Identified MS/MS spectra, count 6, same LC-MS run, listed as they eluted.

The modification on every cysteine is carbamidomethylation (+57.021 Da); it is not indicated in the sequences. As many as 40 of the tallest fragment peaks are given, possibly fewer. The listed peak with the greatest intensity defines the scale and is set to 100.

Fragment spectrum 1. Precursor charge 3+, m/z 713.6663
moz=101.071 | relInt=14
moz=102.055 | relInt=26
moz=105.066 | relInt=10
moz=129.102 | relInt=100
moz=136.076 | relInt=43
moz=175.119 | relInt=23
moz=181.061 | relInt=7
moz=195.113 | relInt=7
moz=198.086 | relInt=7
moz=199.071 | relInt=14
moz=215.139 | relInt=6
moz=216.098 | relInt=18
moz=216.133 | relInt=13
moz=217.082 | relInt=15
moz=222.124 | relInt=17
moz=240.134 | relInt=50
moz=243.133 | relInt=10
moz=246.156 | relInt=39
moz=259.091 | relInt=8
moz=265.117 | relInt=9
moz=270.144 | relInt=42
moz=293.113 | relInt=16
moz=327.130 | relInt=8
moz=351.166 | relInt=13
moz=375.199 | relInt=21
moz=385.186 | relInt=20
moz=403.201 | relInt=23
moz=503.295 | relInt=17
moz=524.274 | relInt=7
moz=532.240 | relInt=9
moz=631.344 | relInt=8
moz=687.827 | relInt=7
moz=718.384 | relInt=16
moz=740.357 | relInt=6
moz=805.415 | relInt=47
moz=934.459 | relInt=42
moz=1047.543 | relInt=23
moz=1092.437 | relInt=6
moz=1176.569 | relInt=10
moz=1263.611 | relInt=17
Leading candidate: (pyro)-QKYEESQSELESSQKEAR (near certain, 99%)
Peaks accounted for:
175.119 → y1
246.156 → y2
375.199 → y3
503.295 → y4
718.384 → y6
805.415 → y7
934.459 → y8
1047.543 → y9
524.274 → y9 2+
1263.611 → y11
240.134 → b2
403.201 → b3
532.240 → b4
1092.437 → b9
687.827 → y12-NH3 2+
222.124 → b2-H2O
385.186 → b3-H2O
198.086 → internal SQ-H2O
199.071 → internal ES-H2O
215.139 → internal EL-CO
216.098 → internal SQ
217.082 → internal ES
243.133 → internal EL
259.091 → internal EE
265.117 → internal YE-CO
293.113 → internal YE
101.071 → imm(Q)
102.055 → imm(E)
136.076 → imm(Y)

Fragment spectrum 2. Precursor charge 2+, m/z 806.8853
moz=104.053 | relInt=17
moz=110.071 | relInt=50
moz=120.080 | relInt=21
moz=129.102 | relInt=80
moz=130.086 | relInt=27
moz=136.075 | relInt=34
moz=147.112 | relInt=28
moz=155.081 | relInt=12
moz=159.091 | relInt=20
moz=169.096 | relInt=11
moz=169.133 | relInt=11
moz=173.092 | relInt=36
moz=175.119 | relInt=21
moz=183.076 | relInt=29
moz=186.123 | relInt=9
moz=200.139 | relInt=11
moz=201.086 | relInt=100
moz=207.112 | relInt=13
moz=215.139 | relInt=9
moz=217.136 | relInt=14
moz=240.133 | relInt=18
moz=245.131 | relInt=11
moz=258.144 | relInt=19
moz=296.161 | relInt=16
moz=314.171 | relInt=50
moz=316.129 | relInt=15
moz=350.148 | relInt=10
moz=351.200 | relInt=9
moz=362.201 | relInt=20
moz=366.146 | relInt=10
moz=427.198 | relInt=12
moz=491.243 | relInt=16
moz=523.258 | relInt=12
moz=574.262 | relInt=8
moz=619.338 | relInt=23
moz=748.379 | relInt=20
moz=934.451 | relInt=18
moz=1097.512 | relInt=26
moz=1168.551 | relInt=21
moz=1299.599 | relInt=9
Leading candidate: EALMAYWEKESQK (near certain, 99%)
Peaks accounted for:
147.112 → y1
362.201 → y3
491.243 → y4
619.338 → y5
748.379 → y6
934.451 → y7
1097.512 → y8
1168.551 → y9
1299.599 → y10
201.086 → b2
314.171 → b3
129.102 → y1-H2O
130.086 → y1-NH3
258.144 → y2-NH3
183.076 → b2-H2O
296.161 → b3-H2O
427.198 → b4-H2O
173.092 → a2
217.136 → internal LM-CO
245.131 → internal LM
316.129 → internal WE
350.148 → internal YW
366.146 → internal MAY
104.053 → imm(M)
136.075 → imm(Y)
159.091 → imm(W)

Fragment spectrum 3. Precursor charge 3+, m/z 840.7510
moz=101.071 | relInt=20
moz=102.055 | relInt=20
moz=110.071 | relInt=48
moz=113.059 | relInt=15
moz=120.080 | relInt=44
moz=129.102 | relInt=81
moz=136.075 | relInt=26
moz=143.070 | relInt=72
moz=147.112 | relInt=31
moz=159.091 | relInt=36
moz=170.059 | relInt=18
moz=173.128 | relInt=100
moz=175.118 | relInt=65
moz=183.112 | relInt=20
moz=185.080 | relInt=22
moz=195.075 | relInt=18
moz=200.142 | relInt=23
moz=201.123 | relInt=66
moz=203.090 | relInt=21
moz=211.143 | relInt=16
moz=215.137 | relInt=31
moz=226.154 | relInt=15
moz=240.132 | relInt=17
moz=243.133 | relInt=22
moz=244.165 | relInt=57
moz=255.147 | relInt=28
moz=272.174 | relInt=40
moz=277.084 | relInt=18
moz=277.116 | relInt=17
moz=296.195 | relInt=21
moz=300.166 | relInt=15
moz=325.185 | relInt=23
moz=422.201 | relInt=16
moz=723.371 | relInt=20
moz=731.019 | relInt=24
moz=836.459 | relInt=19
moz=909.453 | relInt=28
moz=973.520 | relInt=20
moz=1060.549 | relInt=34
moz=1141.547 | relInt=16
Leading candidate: ISIEM(ox)NGTLEDQLSHLKQYER (very likely, 90%)
Peaks accounted for:
175.118 → y1
723.371 → y5
836.459 → y6
973.520 → y7
1060.549 → y8
201.123 → b2
183.112 → b2-H2O
296.195 → b3-H2O
173.128 → a2
101.071 → imm(Q)
102.055 → imm(E)
110.071 → imm(H)
136.075 → imm(Y)

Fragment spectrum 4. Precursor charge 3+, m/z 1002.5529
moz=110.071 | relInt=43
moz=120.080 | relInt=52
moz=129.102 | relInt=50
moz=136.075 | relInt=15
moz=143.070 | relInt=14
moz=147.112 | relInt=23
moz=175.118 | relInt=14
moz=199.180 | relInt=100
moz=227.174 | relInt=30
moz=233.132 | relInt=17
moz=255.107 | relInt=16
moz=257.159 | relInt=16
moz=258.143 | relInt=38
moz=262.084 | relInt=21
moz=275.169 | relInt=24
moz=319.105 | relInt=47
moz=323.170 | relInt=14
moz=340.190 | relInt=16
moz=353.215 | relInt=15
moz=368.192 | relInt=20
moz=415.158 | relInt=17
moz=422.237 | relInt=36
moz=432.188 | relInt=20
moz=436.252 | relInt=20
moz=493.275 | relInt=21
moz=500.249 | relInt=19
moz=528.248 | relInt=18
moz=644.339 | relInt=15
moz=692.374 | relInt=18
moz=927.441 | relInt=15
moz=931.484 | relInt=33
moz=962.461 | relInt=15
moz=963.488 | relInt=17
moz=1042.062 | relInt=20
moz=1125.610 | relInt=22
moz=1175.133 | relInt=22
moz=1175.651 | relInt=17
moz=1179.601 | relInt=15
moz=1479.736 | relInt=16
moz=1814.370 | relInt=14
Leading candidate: LLGNM(ox)IVIVLGHHLGKDFTPAAQAAFQK (very likely, 90%)
Peaks accounted for:
147.112 → y1
275.169 → y2
422.237 → y3
493.275 → y4
692.374 → y6
931.484 → y9
1179.601 → y11
1479.736 → y14
227.174 → b2
129.102 → y1-H2O
257.159 → y2-H2O
258.143 → y2-NH3
528.248 → b5-NH3
199.180 → a2
262.084 → internal NM(ox)
319.105 → internal GNM(ox)
368.192 → internal PAAQ
432.188 → internal LGNM(ox)
110.071 → imm(H)
120.080 → imm(F)

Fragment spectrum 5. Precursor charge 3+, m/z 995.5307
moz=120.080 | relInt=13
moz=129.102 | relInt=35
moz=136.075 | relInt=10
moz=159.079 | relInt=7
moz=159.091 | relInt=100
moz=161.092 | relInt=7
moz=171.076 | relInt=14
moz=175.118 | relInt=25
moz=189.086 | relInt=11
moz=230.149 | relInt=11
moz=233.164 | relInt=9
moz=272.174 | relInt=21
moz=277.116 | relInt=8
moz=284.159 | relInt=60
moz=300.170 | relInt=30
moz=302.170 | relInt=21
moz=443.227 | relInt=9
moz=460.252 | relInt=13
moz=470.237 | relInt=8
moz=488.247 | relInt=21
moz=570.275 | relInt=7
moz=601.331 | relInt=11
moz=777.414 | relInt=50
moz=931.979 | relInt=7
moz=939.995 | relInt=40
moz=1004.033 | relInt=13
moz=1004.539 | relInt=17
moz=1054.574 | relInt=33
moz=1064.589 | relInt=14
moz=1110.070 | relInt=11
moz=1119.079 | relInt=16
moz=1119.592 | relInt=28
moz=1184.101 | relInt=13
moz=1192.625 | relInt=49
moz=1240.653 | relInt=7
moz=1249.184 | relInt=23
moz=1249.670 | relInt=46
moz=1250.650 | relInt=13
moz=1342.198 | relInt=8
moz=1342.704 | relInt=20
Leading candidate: STLWLFETKPLDAFRDQVQVGHLQR (very likely, 90%)
Peaks accounted for:
175.118 → y1
1064.589 → y9
777.414 → y13 2+
939.995 → y16 2+
1004.033 → y17 2+
1054.574 → y18 2+
1119.079 → y19 2+
1192.625 → y20 2+
1342.198 → y22 2+
189.086 → b2
302.170 → b3
488.247 → b4
601.331 → b5
460.252 → y8-NH3 2+
1110.070 → y19-H2O 2+
1184.101 → y20-NH3 2+
1240.653 → y21-NH3 2+
171.076 → b2-H2O
284.159 → b3-H2O
470.237 → b4-H2O
161.092 → a2
230.149 → internal TK
272.174 → internal LW-CO
277.116 → internal FE
300.170 → internal LW
120.080 → imm(F)
159.091 → imm(W)
1004.539 → y17 2+ M+1
1342.704 → y22 2+ M+1

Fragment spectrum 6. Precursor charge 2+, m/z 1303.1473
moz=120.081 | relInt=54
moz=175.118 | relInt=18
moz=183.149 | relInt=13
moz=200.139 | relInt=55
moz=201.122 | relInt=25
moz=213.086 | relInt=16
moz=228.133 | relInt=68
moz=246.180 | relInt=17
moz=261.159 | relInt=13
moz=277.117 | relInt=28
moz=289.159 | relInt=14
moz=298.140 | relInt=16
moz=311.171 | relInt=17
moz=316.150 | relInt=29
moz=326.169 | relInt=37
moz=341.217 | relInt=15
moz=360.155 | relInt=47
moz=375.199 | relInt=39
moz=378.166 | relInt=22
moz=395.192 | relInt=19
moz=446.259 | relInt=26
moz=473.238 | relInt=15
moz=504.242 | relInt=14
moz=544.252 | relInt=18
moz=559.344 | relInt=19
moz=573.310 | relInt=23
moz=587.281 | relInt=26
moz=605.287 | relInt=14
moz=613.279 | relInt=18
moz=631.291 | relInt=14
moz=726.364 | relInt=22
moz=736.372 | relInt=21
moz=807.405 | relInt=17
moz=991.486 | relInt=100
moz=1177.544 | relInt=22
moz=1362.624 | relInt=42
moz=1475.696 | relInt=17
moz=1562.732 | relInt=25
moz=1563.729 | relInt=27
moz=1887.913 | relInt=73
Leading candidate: NLFETLPLDSIGQGEPSAYGNINR (near certain, 99%)
Peaks accounted for:
175.118 → y1
289.159 → y2
573.310 → y5
736.372 → y6
807.405 → y7
991.486 → y9
1177.544 → y11
1362.624 → y13
1475.696 → y14
1562.732 → y15
1887.913 → y18
228.133 → b2
375.199 → b3
504.242 → b4
605.287 → b5
587.281 → b5-H2O
200.139 → a2
201.122 → internal SI
261.159 → internal LF
277.117 → internal FE
316.150 → internal LDS
326.169 → internal PLD
120.081 → imm(F)
1563.729 → y15 M+1

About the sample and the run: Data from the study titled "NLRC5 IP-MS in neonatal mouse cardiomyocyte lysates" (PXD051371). Organism: Mus musculus. The enzyme used for digestion was trypsin. Instrument: Q Exactive HF (fragmentation by HCD).